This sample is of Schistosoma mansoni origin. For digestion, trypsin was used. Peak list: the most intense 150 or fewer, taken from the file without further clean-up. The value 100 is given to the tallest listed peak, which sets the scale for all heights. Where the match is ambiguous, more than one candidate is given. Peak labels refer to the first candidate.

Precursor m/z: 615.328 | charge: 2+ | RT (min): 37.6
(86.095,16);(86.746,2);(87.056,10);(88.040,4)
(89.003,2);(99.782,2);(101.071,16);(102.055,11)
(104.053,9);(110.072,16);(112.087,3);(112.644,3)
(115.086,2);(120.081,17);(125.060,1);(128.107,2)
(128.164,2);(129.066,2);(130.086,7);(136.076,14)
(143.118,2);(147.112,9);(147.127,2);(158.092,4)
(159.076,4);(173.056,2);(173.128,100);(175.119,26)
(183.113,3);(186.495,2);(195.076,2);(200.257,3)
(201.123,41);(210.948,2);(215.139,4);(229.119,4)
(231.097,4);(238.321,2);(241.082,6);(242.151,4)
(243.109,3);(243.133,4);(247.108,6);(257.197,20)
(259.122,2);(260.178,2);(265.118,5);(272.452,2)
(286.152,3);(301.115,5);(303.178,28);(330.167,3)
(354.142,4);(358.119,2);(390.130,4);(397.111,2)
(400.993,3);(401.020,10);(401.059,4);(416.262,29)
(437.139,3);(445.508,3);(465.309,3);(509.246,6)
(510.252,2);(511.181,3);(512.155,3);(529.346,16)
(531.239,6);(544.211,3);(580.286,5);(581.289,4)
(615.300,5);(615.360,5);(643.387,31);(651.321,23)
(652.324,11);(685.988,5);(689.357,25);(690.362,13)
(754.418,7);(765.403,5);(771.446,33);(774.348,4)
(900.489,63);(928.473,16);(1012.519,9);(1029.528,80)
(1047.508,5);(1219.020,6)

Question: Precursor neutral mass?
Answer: The calculation (m/z − 1.00728) × 2 returns 1228.641 Da.

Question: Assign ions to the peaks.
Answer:
175.119: y1 +R
303.178: y2 +Q
416.262: y3 +I
529.346: y4 +L
643.387: y5 +N
771.446: y6 +Q
900.489: y7 +E
1029.528: y8 +E
201.123: b2 +SL
330.167: b3 +E
158.092: y1-NH3
286.152: y2-NH3
754.418: y6-NH3
183.113: b2-H2O
173.128: a2
215.139: int LE-CO
242.151: int IQ
243.109: int QN
243.133: int LE
86.095: imm L/I
87.056: imm N
101.071: imm Q
102.055: imm E
112.087: imm R-NH3

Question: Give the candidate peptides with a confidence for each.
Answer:
- SLEEQNLIQR (0.99)

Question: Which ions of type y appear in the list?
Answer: y1, y2, y3, y4, y5, y6, y7 and y8.